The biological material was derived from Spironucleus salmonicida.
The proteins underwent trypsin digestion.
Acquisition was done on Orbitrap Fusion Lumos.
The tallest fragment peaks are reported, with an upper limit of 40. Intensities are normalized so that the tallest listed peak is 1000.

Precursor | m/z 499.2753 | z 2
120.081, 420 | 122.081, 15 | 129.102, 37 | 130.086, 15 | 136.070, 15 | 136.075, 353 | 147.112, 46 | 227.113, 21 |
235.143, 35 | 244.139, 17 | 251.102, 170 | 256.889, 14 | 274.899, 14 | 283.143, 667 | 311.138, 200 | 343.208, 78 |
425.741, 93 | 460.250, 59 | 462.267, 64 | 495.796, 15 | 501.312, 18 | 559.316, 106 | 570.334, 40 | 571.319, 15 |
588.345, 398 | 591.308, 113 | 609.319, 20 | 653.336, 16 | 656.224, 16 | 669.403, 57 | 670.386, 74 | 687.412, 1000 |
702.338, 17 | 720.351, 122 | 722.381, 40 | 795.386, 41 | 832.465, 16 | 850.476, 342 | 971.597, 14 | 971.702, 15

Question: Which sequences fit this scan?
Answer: FYVSRPTK, probability 99%

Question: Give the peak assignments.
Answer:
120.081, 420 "F immonium" | 122.081, 15 "unknown" | 129.102, 37 "y1-H2O" | 130.086, 15 "y1-NH3" | 136.070, 15 "unknown" | 136.075, 353 "Y immonium" | 147.112, 46 "y1" | 227.113, 21 "unknown" |
235.143, 35 "unknown" | 244.139, 17 "internal-SR" | 251.102, 170 "unknown" | 256.889, 14 "unknown" | 274.899, 14 "unknown" | 283.143, 667 "a2" | 311.138, 200 "b2" | 343.208, 78 "internal-VSR" |
425.741, 93 "y7++" | 460.250, 59 "unknown" | 462.267, 64 "unknown" | 495.796, 15 "unknown" | 501.312, 18 "y4" | 559.316, 106 "unknown" | 570.334, 40 "y5-H2O" | 571.319, 15 "y5-NH3" |
588.345, 398 "y5" | 591.308, 113 "unknown" | 609.319, 20 "unknown" | 653.336, 16 "b5" | 656.224, 16 "unknown" | 669.403, 57 "y6-H2O" | 670.386, 74 "y6-NH3" | 687.412, 1000 "y6" |
702.338, 17 "unknown" | 720.351, 122 "unknown" | 722.381, 40 "unknown" | 795.386, 41 "unknown" | 832.465, 16 "y7-H2O" | 850.476, 342 "y7" | 971.597, 14 "unknown" | 971.702, 15 "unknown"

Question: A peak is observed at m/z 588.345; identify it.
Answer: The m/z 588.345 peak is y5, meaning the last 5 residues (SRPTK), charge 1+.